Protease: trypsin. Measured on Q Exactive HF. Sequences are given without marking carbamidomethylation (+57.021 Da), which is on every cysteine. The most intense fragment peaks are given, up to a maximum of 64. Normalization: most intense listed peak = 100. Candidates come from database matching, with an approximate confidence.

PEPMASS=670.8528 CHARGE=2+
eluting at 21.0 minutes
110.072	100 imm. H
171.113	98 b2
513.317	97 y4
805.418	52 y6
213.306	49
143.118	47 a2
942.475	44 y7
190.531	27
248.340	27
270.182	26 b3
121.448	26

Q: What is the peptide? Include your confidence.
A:
#1 AVVEHYEPLQR [0.99]

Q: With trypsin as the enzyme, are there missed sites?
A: No missed cleavages.

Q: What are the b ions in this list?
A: b2 and b3.

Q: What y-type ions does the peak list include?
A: y4, y6 and y7.